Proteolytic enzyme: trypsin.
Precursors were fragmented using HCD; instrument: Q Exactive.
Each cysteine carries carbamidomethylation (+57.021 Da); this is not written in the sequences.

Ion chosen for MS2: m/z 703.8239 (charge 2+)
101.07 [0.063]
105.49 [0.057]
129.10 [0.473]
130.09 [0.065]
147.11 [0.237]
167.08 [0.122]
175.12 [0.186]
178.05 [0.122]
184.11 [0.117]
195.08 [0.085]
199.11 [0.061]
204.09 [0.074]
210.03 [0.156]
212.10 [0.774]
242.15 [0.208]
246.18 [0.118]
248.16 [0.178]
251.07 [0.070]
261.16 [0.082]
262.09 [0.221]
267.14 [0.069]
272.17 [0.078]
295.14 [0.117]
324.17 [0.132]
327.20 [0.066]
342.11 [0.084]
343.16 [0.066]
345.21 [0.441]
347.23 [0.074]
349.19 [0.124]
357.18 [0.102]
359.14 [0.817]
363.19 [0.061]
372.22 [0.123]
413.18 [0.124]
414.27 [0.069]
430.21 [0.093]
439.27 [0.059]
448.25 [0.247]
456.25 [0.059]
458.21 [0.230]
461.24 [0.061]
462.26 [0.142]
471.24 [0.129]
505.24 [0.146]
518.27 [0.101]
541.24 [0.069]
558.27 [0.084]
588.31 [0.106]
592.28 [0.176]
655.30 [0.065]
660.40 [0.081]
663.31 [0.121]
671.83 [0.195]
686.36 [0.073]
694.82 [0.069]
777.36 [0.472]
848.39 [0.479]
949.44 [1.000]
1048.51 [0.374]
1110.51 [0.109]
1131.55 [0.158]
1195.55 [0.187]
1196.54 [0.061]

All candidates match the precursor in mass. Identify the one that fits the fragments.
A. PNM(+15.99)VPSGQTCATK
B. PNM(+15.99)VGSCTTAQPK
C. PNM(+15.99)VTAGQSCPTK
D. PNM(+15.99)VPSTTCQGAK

Select C (PNM(+15.99)VTAGQSCPTK). Matched b and y ions per candidate: 9 for A, 9 for B, 14 for C and 8 for D.

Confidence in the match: 0.99
Fragment ions: 101.07 (immonium Q); 129.10 (y1-H2O+); 130.09 (y1-NH3+); 147.11 (y1+); 184.11 (a2+); 195.08 (b2-NH3+); 199.11 (internal PT); 212.10 (b2+); 248.16 (y2+); 262.09 (internal NM(+15.99)); 295.14 (b3-CH4SO+); 327.20 (y3-H2O+); 342.11 (b3-NH3+); 345.21 (y3+); 359.14 (b3+); 430.21 (a4+); 458.21 (b4+); 505.24 (y4+); 541.24 (b5-H2O+); 592.28 (y5+); 655.30 (y12++); 671.83 (p-CH4SO++); 694.82 (p-H2O++); 777.36 (y7+); 848.39 (y8+); 949.44 (y9+); 1048.51 (y10+); 1131.55 (y11-CH4SO+); 1195.55 (y11+); 1196.54 (b12-CH4SO+)